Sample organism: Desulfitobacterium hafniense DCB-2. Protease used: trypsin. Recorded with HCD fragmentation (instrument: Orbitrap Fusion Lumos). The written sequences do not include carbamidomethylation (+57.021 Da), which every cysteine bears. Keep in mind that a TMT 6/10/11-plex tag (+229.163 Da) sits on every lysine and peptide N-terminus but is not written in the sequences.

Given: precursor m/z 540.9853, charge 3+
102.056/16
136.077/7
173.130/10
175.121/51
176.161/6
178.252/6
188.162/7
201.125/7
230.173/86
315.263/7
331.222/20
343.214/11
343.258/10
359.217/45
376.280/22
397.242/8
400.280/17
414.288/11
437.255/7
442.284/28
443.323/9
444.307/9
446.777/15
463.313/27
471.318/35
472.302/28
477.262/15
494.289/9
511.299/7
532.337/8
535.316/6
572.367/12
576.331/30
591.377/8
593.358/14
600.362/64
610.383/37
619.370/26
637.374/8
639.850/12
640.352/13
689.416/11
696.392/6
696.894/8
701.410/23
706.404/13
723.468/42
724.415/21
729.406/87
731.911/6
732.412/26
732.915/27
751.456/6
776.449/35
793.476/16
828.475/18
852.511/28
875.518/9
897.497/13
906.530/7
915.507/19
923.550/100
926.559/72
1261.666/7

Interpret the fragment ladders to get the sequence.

Since the precursor at m/z 540.9853 has charge 3+, its neutral mass is 1619.934 Da.

The y ions, taken from the C-terminus, build up from water plus a proton (19.018):
y1 175.121: +156.103 = R
y2 331.222: +156.101 = R
y3 494.289: +163.067 = Y
y4 593.358: +99.069 = V
y6 793.476: +200.118 = a gap that could be L/I + S, or T + V
Gap between the last y ion and the whole peptide (MH+): 827.47 = an unassigned stretch

In the b series, reading runs from the N-terminus and begins at a proton (1.007):
b1 343.258: +342.251 = L/I with the terminal +229.16
b2 400.280: +57.022 = G
b3 471.318: +71.038 = A
b4 600.362: +129.044 = E
b5 729.406: +129.044 = E
b6 828.475: +99.069 = V
b7 915.507: +87.032 = S

Across the two ladders, b 915.507 to the complement of y 593.358: 113.08 = L/I

The assignment is LGAEEVSIVYRR, and calculation gives its mass as 1619.920 Da. The ladders do not distinguish L from I.

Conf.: confident, 99%
Labelled peaks: 102.056 Imm-E, 136.077 Imm-Y, 175.121 y1+, 230.173 whole tag, 315.263 a1+, 331.222 y2+, 343.258 b1+, 397.242 y6++, 400.280 b2+, 443.323 a3+, 446.777 y7++, 471.318 b3+, 477.262 y3-NH3+, 494.289 y3+, 511.299 y8++, 535.316 parent-NH3+++, 572.367 a4+, 576.331 y4-NH3+, 593.358 y4+, 600.362 b4+, 639.850 y11++, 640.352 y11++ 13C, 689.416 y5-NH3+, 701.410 a5+, 729.406 b5+, 776.449 y6-NH3+, 793.476 y6+, 828.475 b6+, 875.518 y7-NH3+, 897.497 b7-H2O+, 915.507 b7+, 1261.666 y11-NH3+